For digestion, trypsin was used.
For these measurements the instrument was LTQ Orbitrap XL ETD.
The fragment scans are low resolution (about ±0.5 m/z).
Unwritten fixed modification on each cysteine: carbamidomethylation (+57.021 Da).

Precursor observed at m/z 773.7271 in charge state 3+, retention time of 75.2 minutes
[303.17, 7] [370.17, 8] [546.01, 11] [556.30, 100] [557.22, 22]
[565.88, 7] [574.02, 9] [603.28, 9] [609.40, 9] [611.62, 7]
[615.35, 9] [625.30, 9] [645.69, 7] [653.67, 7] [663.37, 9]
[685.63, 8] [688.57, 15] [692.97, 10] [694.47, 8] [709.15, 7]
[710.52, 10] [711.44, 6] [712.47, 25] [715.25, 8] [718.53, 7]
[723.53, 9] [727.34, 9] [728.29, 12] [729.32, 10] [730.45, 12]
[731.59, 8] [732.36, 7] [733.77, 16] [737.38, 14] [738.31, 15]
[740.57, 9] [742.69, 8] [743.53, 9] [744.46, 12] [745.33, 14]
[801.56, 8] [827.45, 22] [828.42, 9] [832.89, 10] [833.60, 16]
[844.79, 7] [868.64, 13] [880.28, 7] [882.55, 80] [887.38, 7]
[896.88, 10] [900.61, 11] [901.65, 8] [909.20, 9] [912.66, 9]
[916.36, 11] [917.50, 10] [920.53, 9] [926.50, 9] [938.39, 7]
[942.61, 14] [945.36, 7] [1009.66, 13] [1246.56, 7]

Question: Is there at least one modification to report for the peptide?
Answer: Nope.

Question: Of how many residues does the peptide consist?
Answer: Residue count: 23.

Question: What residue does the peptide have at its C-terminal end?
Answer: Arginine (R).

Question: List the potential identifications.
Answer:
  AIMEGLQSSIESFVDGVPGVGAR: secure

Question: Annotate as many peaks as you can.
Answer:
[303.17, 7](y3) [370.17, 8](unknown) [546.01, 11](unknown) [556.30, 100](y6) [557.22, 22](y6 iso1)
[565.88, 7](unknown) [574.02, 9](unknown) [603.28, 9](unknown) [609.40, 9](unknown) [611.62, 7](unknown)
[615.35, 9](b6) [625.30, 9](unknown) [645.69, 7](y13++) [653.67, 7](unknown) [663.37, 9](unknown)
[685.63, 8](unknown) [688.57, 15](b13-H2O++) [692.97, 10](unknown) [694.47, 8](y8-H2O) [709.15, 7](unknown)
[710.52, 10](unknown) [711.44, 6](unknown) [712.47, 25](y8) [715.25, 8](unknown) [718.53, 7](unknown)
[723.53, 9](unknown) [727.34, 9](unknown) [728.29, 12](unknown) [729.32, 10](unknown) [730.45, 12](unknown)
[731.59, 8](unknown) [732.36, 7](unknown) [733.77, 16](unknown) [737.38, 14](unknown) [738.31, 15](unknown)
[740.57, 9](unknown) [742.69, 8](unknown) [743.53, 9](b7) [744.46, 12](unknown) [745.33, 14](y15++)
[801.56, 8](unknown) [827.45, 22](y9) [828.42, 9](y9 iso1) [832.89, 10](b16++) [833.60, 16](unknown)
[844.79, 7](unknown) [868.64, 13](unknown) [880.28, 7](unknown) [882.55, 80](b17++) [887.38, 7](unknown)
[896.88, 10](unknown) [900.61, 11](unknown) [901.65, 8](unknown) [909.20, 9](unknown) [912.66, 9](unknown)
[916.36, 11](unknown) [917.50, 10](unknown) [920.53, 9](unknown) [926.50, 9](y10) [938.39, 7](y19++)
[942.61, 14](unknown) [945.36, 7](unknown) [1009.66, 13](unknown) [1246.56, 7](b12)

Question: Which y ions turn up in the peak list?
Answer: y3, y6, y8, y9, y10, y13, y15 and y19.